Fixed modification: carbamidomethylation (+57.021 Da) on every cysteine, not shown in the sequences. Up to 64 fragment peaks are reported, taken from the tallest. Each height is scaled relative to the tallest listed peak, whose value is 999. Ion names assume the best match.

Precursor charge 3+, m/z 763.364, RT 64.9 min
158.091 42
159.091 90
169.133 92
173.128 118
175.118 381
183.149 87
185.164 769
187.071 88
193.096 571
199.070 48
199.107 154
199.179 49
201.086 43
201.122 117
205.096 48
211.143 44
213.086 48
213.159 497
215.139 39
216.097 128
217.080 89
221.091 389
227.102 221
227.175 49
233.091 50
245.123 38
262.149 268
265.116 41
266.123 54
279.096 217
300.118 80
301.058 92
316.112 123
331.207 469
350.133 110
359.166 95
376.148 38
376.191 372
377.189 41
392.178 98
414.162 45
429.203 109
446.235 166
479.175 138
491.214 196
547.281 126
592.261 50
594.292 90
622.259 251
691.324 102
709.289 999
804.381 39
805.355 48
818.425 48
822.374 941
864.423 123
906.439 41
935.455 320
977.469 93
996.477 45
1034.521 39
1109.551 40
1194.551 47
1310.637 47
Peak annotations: y1 at 175.118 | y2 at 262.149 | y3 at 376.191 | y4 at 491.214 | y5 at 622.259 | y6 at 709.289 | y7 at 822.374 | y8 at 935.455 | y9 at 1034.521 | y1-17 at 158.091 | y2-17 at 245.123 | y3-17 at 359.166 | y7-17 at 805.355 | b8-18 at 906.439
Top hit: (carb)-SQIHQSVTDTNVILSMDNSR, highly likely
PTMs: carbamylation on the N-terminus | Molecular formula: C92H154N30O36S | Intensity explained: 38% | Bonds covered: 9 of 19 | Source protein: Keratin, type II cytoskeletal 2 epidermal (KRT2, P35908) | Species: Homo sapiens | Stretches of unproven order: S1-N11

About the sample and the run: The analysed material came from Homo sapiens. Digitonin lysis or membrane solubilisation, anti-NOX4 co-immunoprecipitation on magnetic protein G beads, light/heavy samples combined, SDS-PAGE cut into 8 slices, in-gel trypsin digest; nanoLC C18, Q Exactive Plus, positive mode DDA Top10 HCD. Sample conditions: strain: HEK293; material: NOX4 co-immunoprecipitate from cell lysate; treatment: bait: anti-NOX4 antibody; mixed: NOX4 overexpressing versus control HEK293 cells; fraction: gel slice 05. Note that fragmentation was by HCD.